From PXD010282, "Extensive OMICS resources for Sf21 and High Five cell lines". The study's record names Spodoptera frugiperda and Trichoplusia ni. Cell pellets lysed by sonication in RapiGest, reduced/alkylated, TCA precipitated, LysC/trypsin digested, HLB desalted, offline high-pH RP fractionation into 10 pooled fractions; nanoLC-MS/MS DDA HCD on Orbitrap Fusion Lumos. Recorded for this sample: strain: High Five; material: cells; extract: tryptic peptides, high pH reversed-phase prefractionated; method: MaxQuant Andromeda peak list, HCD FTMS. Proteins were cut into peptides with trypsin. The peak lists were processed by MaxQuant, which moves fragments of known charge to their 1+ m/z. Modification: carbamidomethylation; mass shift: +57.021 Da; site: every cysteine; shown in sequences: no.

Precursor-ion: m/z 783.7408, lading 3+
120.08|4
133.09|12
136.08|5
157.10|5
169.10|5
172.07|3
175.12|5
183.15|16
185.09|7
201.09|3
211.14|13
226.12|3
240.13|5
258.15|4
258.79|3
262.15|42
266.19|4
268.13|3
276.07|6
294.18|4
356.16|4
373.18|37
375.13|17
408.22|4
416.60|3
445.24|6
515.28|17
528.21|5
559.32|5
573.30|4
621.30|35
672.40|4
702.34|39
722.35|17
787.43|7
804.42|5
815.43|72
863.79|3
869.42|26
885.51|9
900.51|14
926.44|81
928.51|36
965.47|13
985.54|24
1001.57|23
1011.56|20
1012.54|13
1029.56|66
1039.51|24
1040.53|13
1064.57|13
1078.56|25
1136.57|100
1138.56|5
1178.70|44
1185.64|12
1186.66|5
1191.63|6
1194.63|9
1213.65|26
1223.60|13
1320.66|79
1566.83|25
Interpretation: RTN(+0.98)SLELLTPSPLGFTPFDSR
Probability correct: 98%
Formula: C105H165N27O34 | Calculated monoisotopic mass: 2348.2012 Da | Error: -0.3 ppm | Cleavages seen: 16 of 20 | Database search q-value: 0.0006 | Species: Trichoplusia ni | Observed mass: 2348.201 Da | Residues whose order the peaks leave open: R1-T2, S4-L5, P17-D19
Peak annotations:
120.08|4 <immonium F>
133.09|12 <none>
136.08|5 <none>
157.10|5 <internal-PS-CO>
169.10|5 <none>
172.07|3 <none>
175.12|5 <y(1)>
183.15|16 <internal-PL-CO>
185.09|7 <internal-PS>
201.09|3 <none>
211.14|13 <internal-PL>
226.12|3 <none>
240.13|5 <none>
258.15|4 <b(2)>
258.79|3 <none>
262.15|42 <y(2)>
266.19|4 <none>
268.13|3 <none>
276.07|6 <none>
294.18|4 <none>
356.16|4 <b(3)-NH3>
373.18|37 <b(3)>
375.13|17 <none>
408.22|4 <none>
416.60|3 <none>
445.24|6 <none>
515.28|17 <b(9)++>
528.21|5 <none>
559.32|5 <none>
573.30|4 <b(5)>
621.30|35 <y(5)>
672.40|4 <none>
702.34|39 <b(6)>
722.35|17 <y(6)>
787.43|7 <a(7)>
804.42|5 <none>
815.43|72 <b(7)>
863.79|3 <none>
869.42|26 <y(7)>
885.51|9 <none>
900.51|14 <a(8)>
926.44|81 <y(8)>
928.51|36 <b(8)>
965.47|13 <none>
985.54|24 <none>
1001.57|23 <a(9)>
1011.56|20 <b(9)-H2O>
1012.54|13 <b(9)-NH3>
1029.56|66 <b(9)>
1039.51|24 <y(9)>
1040.53|13 <none>
1064.57|13 <none>
1078.56|25 <none>
1136.57|100 <y(10)>
1138.56|5 <none>
1178.70|44 <none>
1185.64|12 <a(11)>
1186.66|5 <none>
1191.63|6 <none>
1194.63|9 <none>
1213.65|26 <b(11)>
1223.60|13 <y(11)>
1320.66|79 <y(12)>
1566.83|25 <none>